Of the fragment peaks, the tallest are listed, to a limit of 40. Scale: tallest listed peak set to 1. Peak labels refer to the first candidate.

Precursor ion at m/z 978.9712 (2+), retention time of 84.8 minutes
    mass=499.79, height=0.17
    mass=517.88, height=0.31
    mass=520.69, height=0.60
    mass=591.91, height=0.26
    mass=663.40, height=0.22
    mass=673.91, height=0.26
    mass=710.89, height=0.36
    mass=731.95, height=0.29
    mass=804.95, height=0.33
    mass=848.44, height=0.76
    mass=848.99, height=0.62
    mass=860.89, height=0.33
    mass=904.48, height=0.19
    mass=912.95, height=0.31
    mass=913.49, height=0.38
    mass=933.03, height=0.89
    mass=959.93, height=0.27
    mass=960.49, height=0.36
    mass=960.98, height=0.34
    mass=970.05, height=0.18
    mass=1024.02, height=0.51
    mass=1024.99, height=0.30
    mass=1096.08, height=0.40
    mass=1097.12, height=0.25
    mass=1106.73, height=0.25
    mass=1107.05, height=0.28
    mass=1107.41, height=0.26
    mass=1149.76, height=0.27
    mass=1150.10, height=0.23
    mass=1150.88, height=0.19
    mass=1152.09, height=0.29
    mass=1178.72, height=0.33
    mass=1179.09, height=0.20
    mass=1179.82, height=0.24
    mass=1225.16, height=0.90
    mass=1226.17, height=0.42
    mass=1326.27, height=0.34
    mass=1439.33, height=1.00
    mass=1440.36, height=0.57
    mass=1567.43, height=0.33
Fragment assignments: 517.88 y4 | 731.95 y6 | 1024.02 y8 | 1152.09 y9 | 673.91 b4 | 804.95 b5 | 933.03 b6 | 1096.08 b7 | 1225.16 b8 | 1326.27 b9 | 1439.33 b10 | 1567.43 b11 | 499.79 y4-H2O | 1024.99 y8 isotope | 1097.12 b7 isotope | 1226.17 b8 isotope | 1440.36 b10 isotope
Sequence: (+229.16)-SDLEMQYETLQEEL [0.99]
Modified residues: a TMT 6/10/11-plex tag on the N-terminus | Molecular formula: C81[13C]4H134N17[15N]O32S | Matched intensity: 50% | Cleavages seen: 8 of 13 | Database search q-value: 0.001 | Source protein: Keratin, type I cytoskeletal 9 (KRT9, P35527) | Protein positions: 272-285 | Observed mass: 1955.928 Da | Residues the ladder does not order: S1-E4, E12-L14

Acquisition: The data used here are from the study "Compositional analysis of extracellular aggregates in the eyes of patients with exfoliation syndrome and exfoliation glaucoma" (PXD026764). Taxon: Homo sapiens. Experimental condition: material: lens capsule; fraction: 17% acetonitrile elution step. enzyme=trypsin. Which instrument and fragmentation? Orbitrap Fusion and CID. Fragment masses are of low resolution, good to about 0.5 m/z.